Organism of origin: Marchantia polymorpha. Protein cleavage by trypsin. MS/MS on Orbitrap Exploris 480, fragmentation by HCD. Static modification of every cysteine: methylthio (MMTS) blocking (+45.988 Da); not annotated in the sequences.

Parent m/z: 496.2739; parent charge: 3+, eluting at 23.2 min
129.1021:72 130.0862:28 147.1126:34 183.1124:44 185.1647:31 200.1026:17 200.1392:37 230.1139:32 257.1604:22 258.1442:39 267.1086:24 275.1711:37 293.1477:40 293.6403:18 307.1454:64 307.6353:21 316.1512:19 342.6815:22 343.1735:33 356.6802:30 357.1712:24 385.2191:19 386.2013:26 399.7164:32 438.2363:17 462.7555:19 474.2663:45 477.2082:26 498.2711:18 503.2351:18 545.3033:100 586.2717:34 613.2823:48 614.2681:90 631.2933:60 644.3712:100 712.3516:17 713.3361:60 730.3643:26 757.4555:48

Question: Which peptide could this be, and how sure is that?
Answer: QVHEHVIVAAQQK (confident, 99%)

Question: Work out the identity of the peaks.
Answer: {"y1": 147.1126, "y2": 275.1711, "y4": 474.2663, "y5": 545.3033, "y6": 644.3712, "y7": 757.4555, "b5": 631.2933, "b5²⁺": 316.1512, "b6": 730.3643, "y1-H2O": 129.1021, "y1-NH3": 130.0862, "y2-H2O": 257.1604, "y2-NH3": 258.1442, "y3-H2O": 385.2191, "y3-NH3": 386.2013, "b4-NH3": 477.2082, "b5-H2O": 613.2823, "b5-NH3": 614.2681, "b5-H2O²⁺": 307.1454, "b5-NH3²⁺": 307.6353, "b6-H2O": 712.3516, "b6-NH3": 713.3361, "b6-H2O²⁺": 356.6802, "b6-NH3²⁺": 357.1712, "b8-H2O²⁺": 462.7555, "b9-H2O²⁺": 498.2711, "a2": 200.1392, "int AQ": 200.1026, "int HE": 267.1086, "int VHEH": 503.2351}

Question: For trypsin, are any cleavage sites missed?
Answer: It has none.